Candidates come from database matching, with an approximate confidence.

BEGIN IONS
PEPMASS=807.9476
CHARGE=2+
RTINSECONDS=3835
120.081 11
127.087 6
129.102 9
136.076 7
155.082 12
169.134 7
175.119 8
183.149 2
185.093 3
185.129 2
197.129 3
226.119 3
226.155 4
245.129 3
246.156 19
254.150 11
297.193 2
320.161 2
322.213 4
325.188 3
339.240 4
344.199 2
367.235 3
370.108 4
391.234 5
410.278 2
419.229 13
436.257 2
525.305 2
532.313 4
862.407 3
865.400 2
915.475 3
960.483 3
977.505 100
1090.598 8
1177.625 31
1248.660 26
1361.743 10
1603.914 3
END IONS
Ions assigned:
175.119 y1 +R
246.156 y2 +A
977.505 y9
1090.598 y10 +L
1177.625 y11 +S
1248.660 y12 +A
1361.743 y13 +L
155.082 b2 +GP
254.150 b3 +V
367.235 b4 +L
525.305 b6 +AS
960.483 y9-NH3
127.087 a2
226.155 a3
339.240 a4
169.134 PV-CO internal
185.129 LA internal
197.129 PV internal
320.161 ATF internal
120.081 imm. F
Hits:
1) GPVLASLPATFTVDAR | almost certain, 99%
PTMs: none
Chemical formula: C73H119N19O22
Calculated monoisotopic mass: 1613.8777 Da
Precursor mass error: +1.8 ppm
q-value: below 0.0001
Residues the ladder does not order: G1-P2, P8-D14

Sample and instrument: This one is from Schistosoma mansoni. Sample details: material: esophageal fragment; time: adult, 45 days after mouse infection. Digested with trypsin.